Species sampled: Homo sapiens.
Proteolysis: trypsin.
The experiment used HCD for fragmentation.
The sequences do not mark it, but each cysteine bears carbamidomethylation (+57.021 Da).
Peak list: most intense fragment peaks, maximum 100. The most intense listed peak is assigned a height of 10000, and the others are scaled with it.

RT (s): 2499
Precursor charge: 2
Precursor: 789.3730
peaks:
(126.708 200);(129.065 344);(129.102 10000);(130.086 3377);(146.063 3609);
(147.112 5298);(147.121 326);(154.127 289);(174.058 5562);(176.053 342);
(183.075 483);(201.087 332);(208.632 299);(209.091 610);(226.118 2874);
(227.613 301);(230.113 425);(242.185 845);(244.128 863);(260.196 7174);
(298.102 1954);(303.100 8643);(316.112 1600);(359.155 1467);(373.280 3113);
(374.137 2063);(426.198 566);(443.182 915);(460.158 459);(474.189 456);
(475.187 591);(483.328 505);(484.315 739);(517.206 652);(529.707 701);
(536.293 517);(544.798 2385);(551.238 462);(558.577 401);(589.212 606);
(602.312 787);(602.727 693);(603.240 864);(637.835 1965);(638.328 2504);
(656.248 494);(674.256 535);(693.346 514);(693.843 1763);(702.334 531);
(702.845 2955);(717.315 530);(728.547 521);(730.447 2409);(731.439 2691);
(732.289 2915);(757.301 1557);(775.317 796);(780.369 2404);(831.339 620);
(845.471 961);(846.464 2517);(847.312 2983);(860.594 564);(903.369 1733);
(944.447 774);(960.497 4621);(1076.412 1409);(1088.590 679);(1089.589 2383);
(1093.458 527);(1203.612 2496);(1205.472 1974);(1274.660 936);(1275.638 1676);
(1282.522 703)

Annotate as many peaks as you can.
129.102 is y1-H2O, 130.086 is y1-NH3, 147.112 is y1, 242.185 is y2-H2O, 260.196 is y2, 298.102 is int. EAD-H2O, 316.112 is int. EAD, 359.155 is int. DKD, 373.280 is y3, 475.187 is b8++, 483.328 is y4-H2O, 484.315 is y4-NH3, 536.293 is y9-NH3++, 544.798 is y9++, 602.312 is y10++, 603.240 is b10++, 637.835 is y11++, 693.346 is y12-H2O++, 693.843 is y12-NH3++, 730.447 is y6, 780.369 is precursor-H2O++, 845.471 is y7, 960.497 is y8, 1088.590 is y9, 1203.612 is y10, 1205.472 is b10, 1274.660 is y11

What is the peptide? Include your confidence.
1. (+43.01)-MEADKDDTQQILK, 99%

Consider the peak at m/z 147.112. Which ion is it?
The peak at m/z 147.112 comes from y1, that is, the last residue (K), charge 1+.